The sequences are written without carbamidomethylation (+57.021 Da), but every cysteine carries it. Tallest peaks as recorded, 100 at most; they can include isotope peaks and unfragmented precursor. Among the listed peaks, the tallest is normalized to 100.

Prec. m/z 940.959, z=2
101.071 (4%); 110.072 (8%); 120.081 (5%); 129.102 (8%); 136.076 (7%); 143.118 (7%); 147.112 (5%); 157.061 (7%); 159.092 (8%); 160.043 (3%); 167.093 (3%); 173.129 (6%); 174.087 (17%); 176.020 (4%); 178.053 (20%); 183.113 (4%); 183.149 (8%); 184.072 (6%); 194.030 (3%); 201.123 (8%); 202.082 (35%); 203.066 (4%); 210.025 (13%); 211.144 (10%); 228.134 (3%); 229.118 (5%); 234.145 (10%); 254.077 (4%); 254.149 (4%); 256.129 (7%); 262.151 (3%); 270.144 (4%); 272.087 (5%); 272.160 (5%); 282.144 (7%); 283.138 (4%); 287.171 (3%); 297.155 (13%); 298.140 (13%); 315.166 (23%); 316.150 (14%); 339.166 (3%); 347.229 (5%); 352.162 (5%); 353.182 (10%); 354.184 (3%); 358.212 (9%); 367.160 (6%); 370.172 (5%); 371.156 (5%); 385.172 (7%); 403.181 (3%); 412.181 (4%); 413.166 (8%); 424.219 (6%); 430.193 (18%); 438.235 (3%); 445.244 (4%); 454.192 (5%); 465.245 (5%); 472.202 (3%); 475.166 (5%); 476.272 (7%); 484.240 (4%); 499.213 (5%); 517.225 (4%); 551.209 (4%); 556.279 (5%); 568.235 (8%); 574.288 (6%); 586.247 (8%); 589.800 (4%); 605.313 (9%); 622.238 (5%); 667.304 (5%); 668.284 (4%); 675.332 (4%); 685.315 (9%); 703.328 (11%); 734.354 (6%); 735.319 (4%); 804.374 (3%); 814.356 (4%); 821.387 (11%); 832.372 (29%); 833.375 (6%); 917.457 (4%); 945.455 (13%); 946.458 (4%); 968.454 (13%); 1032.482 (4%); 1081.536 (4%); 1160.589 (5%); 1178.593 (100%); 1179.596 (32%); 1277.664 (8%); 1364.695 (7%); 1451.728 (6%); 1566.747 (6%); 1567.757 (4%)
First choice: NSLDSSVPIFSEEEISK
Conf.: 99%
Modified residues: none
Elemental formula: C81H129N19O32
Residues the ladder does not order: N1-S2
Identified fragments:
120.081 imm F
129.102 y1-H2O
147.112 y1
173.129 SL-CO internal
174.087 a2
183.113 SL-H2O internal
183.149 PI-CO internal
184.072 b2-H2O
201.123 SL internal
202.082 b2
203.066 DS internal
211.144 PI internal
229.118 LD internal
234.145 y2
287.171 a3
297.155 b3-H2O
298.140 b3-NH3
315.166 b3
316.150 SLD internal
347.229 y3
358.212 PIF internal
403.181 SLDS internal
412.181 b4-H2O
413.166 b4-NH3
430.193 b4
445.244 PIFS internal
475.166 SEEE internal
476.272 y4
499.213 b5-H2O
517.225 b5
574.288 PIFSE internal
586.247 b6-H2O
589.800 y10++
605.313 y5
675.332 a7
685.315 b7-H2O
703.328 b7
734.354 y6
821.387 y7
968.454 y8
1081.536 y9
1160.589 y10-H2O
1178.593 y10
1179.596 y10 isotope
1277.664 y11
1364.695 y12
1451.728 y13
1566.747 y14
1567.757 y14 isotope

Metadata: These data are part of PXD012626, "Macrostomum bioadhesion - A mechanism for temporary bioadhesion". Source species: Macrostomum lignano. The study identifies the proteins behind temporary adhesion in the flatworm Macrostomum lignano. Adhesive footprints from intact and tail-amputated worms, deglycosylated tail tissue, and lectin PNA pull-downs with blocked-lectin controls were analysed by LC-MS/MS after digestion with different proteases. Recorded for this sample: strain: DV1; material: adhesive footprints. Digest: trypsin. Instrument and fragmentation method: Q Exactive, HCD.